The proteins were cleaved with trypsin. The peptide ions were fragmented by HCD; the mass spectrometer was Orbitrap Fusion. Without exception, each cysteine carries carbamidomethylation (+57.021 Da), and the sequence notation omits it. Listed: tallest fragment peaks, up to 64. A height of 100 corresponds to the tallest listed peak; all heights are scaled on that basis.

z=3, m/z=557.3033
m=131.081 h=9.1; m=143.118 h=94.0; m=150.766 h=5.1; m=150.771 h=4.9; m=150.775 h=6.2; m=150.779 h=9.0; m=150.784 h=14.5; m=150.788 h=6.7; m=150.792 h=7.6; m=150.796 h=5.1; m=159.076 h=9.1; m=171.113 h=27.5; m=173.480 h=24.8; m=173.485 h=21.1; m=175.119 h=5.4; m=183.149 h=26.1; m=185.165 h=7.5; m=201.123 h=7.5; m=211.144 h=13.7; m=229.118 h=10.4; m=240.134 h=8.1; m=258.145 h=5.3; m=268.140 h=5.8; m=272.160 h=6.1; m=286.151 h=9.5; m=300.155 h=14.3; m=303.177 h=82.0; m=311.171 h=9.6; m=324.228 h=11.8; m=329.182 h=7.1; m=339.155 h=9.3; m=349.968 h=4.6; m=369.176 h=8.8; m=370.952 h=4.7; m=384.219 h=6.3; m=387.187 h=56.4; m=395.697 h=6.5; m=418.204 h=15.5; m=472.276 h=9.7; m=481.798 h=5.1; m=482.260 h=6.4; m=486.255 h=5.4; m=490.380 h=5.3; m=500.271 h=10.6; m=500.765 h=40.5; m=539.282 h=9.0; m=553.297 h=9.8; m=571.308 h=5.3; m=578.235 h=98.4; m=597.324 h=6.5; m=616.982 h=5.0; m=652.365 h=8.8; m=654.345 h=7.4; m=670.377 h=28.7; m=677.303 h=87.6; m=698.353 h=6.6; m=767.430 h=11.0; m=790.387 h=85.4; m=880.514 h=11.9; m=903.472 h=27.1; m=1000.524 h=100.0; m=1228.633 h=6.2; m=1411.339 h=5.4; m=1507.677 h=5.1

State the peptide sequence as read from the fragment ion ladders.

Neutral mass 1668.888 Da (precursor m/z 557.3033, 3+).

y ladder, read from the C-terminal end, beginning with water plus a proton (19.018):
y1 175.119: +156.101 = R
y2 303.177: +128.058 = Q
y3 418.204: +115.027 = D
y4 578.235: +160.031 = C(+57.02)
y5 677.303: +99.068 = V
y6 790.387: +113.084 = L/I
y7 903.472: +113.085 = L/I
y8 1000.524: +97.052 = P
y10 1228.633: +228.109 = perhaps D + L/I, or E + V, or M + P (order unknown)
Between the last y ion and the whole peptide (MH+): 441.26 = an open gap

b ladder as read from the N-terminus, with a proton (1.007) as the base:
b2 171.113: +170.106 = perhaps A + V, or G + L/I (order unknown)
b3 258.145: +87.032 = S
b4 329.182: +71.037 = A
b 670.377: +341.195 = an open gap
b 767.430: +97.053 = P
b 880.514: +113.084 = L/I

Joining the ladders at b 329.182 and y 1228.633: 113.09 = L/I

What the steps support is <gap 170.106>SAL<gap 228.109>PLLVCDQR; they leave the rest open. I and L are not distinguished.

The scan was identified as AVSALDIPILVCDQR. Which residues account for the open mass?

- AV: calculated 170.106, observed 170.106
- DI: calculated 228.111, observed 228.109
The whole peptide comes to 1668.887 Da, against 1668.888 measured.

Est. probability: 99%
Identified fragments:
131.081 → int. SA-CO
143.118 → a2
159.076 → int. SA
171.113 → b2
175.119 → y1
183.149 → int. IP-CO
201.123 → int. LD-CO
211.144 → int. IP
229.118 → int. LD
240.134 → b3-H2O
258.145 → b3
272.160 → int. SAL
286.151 → y2-NH3
300.155 → int. ALD
303.177 → y2
311.171 → b4-H2O
324.228 → int. IPI
329.182 → b4
339.155 → y5^2+
387.187 → y6-NH3^2+
395.697 → y6^2+
418.204 → y3
500.765 → y8^2+
539.282 → b6-H2O
578.235 → y4
652.365 → b7-H2O
670.377 → b7
677.303 → y5
698.353 → int. PILVCD
767.430 → b8
790.387 → y6
880.514 → b9
903.472 → y7
1000.524 → y8
1228.633 → y10